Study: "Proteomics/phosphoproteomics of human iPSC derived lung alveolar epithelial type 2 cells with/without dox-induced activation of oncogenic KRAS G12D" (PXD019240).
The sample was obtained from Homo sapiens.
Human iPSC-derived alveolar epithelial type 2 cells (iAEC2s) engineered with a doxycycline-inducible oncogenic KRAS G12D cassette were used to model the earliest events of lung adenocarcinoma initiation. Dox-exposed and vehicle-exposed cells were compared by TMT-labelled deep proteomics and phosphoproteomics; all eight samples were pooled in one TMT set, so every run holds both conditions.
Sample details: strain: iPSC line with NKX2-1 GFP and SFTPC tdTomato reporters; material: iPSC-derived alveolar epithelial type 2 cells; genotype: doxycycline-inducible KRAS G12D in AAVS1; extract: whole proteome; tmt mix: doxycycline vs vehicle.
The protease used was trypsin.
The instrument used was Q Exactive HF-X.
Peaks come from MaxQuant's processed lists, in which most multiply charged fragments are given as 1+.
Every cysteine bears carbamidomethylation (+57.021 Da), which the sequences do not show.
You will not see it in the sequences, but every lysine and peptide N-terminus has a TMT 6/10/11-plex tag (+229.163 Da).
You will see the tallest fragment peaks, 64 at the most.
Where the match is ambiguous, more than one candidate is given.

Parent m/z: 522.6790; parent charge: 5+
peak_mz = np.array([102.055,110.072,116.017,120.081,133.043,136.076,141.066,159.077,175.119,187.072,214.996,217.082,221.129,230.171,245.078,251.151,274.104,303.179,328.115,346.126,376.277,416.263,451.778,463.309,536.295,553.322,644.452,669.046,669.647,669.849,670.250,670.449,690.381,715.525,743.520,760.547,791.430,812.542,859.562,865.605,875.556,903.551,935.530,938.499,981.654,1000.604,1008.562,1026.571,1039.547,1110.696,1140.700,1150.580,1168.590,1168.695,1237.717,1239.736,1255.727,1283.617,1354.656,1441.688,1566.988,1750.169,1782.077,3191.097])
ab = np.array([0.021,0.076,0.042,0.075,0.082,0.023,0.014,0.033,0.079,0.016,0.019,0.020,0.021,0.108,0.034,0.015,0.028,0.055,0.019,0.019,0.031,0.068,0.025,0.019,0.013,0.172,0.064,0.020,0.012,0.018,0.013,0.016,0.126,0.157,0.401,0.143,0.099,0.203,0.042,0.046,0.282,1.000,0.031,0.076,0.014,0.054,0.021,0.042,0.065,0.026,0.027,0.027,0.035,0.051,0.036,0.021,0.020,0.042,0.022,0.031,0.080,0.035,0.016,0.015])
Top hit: KGVCPPASADETFTHHLQR
Posterior probability: 0.99
Calculated monoisotopic mass: 2608.3586 Da; Cleavages seen: 16 of 18; Taxon: Homo sapiens; Neutral mass: 2608.359 Da; Order not fixed by the main ion series: K1-G2, P6-A7
Peak labels: imm(E) (102.06), imm(H) (110.07), imm(F) (120.08), imm(C(cam)) (133.04), internal-AS-H2O (141.07), internal-AS (159.08), y1 (175.12), internal-AD (187.07), internal-DE-CO (217.08), tag ion (230.17), internal-DE (245.08), internal-HL (251.15), internal-SAD (274.10), y2 (303.18), internal-DET-H2O (328.12), internal-DET (346.13), y3 (416.26), y4-NH3 (536.30), y4 (553.32), b2 (644.45), y5 (690.38), a3 (715.53), b3 (743.52), y6 (791.43), a4 (875.56), b4 (903.55), y7 (938.50), b5 (1000.60), y8 (1039.55), a7 (1140.70), y9-H2O (1150.58), y9 (1168.59), b7 (1168.70), b8-H2O (1237.72), b8 (1255.73), y10 (1283.62), y11 (1354.66), y12 (1441.69)